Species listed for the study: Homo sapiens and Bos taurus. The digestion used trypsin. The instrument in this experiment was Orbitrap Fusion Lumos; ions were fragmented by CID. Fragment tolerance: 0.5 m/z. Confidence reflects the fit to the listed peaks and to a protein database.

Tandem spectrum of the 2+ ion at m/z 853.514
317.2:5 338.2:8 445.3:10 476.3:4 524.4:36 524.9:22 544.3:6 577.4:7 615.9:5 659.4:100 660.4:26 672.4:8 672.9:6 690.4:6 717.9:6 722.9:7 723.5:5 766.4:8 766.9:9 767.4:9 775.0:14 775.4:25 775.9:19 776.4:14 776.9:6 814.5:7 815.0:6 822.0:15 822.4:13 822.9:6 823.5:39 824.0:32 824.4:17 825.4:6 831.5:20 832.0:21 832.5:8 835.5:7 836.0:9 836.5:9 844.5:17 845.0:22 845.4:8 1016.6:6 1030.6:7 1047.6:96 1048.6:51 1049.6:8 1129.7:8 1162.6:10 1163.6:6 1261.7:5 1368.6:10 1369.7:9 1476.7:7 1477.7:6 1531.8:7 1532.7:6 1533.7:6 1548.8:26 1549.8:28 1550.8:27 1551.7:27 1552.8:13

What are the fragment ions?
659.4 [b4]; 1047.6 [y7]; 1048.6 [y7 M+1]; 524.4 [y7 2+]; 660.4 [b4 M+1]; 844.5 [prec-H2O 2+]; 1162.6 [y8]; 445.3 [b2]; 766.4 [b10 2+]; 1129.7 [b6]; 1030.6 [y7-NH3]; 722.9 [b9 2+]; 577.4 [y5]; 1531.8 [b10]; 1016.6 [b5]; 1532.7 [b10 M+1]; 690.4 [y6]; 1163.6 [y8 M+1]; 544.3 [b3]; 1261.7 [y9]; 317.2 [b1]; 615.9 [b7 2+]; 476.3 [y4]

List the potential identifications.
[TMT6plex]-SQVDK[TMT6plex]LTLTSR
P(correct): 99%
Alternative assignments: none found

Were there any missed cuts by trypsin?
No cut occurred after K5, so the count is 1.

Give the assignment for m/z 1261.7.
The ion y9 gives the peak at m/z 1261.7; it corresponds to the last 9 residues (VDKLTLTSR), charge 1+.

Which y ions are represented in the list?
y4, y5, y6, y7, y8 and y9.

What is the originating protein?
Ornithine aminotransferase, mitochondrial (OAT, P04181, Homo sapiens), residues 103 to 113; number of other genes with the same peptide: 2.